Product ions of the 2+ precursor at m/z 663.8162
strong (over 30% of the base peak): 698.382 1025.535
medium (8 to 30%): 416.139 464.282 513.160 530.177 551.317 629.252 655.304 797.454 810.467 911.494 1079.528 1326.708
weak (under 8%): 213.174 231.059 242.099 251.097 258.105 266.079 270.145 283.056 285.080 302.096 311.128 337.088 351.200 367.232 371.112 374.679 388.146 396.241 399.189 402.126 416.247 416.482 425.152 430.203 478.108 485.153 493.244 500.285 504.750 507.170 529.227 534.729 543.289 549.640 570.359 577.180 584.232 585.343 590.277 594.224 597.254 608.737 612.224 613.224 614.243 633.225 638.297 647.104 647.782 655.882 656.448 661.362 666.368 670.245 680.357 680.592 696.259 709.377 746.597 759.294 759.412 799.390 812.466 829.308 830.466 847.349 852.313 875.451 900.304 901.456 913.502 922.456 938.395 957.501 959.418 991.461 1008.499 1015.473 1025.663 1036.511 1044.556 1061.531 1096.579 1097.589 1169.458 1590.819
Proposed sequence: DDANNVFSIGFK (prob. 99%)
Elemental formula: C59H87N15O20
Calculated monoisotopic mass: 1325.6252 Da
Error: -5.5 ppm
Intensity explained: 61%
Protein match: Presequence protease, mitochondrial (PDIGIT_LOCUS15026, A0A9W4XX29)
Order not fixed by the main ion series: G10-K12
Peak assignments: 698.382 y6+ | 1025.535 y9+ | 911.494 y8+ | 797.454 y7+ | 513.160 b5-NH3+ | 629.252 b6+ | 655.304 precursor-NH3++ | 530.177 b5+ | 551.317 y5+ | 464.282 y4+ | 416.139 b4+ | 1079.528 y10-NH3+ | 351.200 y3+ | 302.096 b3+ | 612.224 b6-NH3+ | 1008.499 y9-NH3+ | 504.750 y9-NH3++ | 388.146 a4+ | 231.059 b2+ | 1096.579 y10+ | 959.418 b9-NH3+ | 759.294 b7-NH3+

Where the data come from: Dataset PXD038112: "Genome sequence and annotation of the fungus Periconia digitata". Source organism: Periconia digitata. Recorded for this sample: strain: Y3 (CNCM I-4278); material: mycelium. The digesting enzyme was trypsin. Source instrument: timsTOF Pro.